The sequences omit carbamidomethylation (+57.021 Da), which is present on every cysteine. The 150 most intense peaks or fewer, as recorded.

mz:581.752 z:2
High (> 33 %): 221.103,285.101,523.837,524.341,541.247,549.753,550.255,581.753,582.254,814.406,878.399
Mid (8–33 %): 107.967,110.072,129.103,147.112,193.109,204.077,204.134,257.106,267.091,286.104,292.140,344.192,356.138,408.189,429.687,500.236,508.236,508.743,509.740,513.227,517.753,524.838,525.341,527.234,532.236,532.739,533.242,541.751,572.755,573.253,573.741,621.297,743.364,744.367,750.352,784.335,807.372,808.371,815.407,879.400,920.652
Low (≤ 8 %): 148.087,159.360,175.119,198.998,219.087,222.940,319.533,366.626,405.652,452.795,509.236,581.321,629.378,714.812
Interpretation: M(+15.99)HAGENVGM(+15.99)GK (99%)
Modifications: oxidation on M1 and oxidation on M9; Formula: C45H75N15O17S2; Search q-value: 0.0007; Species: Burkholderia thailandensis; Measured neutral mass: 1161.489 Da; Residues the ladder does not order: N6-V7, G8-M9
Peak annotations:
imm. H: 110.072
y(1)-18: 129.103
y(1): 147.112
y(2): 204.134
b(2)-64: 221.103
a(2): 257.106
b(2)-18: 267.091
b(2): 285.101
b(2)+i: 286.104
b(3)-64: 292.140
y(4)-64: 344.192
b(3): 356.138
y(4): 408.189
y(10)^2: 508.236
parent-64^2: 549.753
parent-64^2+i: 550.255
parent-18^2: 572.755
parent-18^2+i: 573.253
parent^2: 581.753
parent^2+i: 582.254
y(6): 621.297
y(8)-64: 743.364
y(8)-64+i: 744.367
y(7): 750.352
y(8): 807.372
y(8)+i: 808.371
y(9)-64: 814.406
y(9)-64+i: 815.407
y(9): 878.399
y(9)+i: 879.400

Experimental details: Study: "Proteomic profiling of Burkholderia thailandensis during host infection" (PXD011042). Organisms in this study: Homo sapiens and Burkholderia thailandensis. Click reaction with biotin-alkyne and streptavidin enrichment; short SDS-PAGE lane cut into 10 bands, in-gel trypsin digestion; nanoLC C18 coupled to Q Exactive, data-dependent top-15, label-free spectral counting. Experimental condition: extract: total lysate (input); fraction: gel band 9. Enzymatic digestion was performed using trypsin. The mass spectrometer used for acquisition was Q Exactive.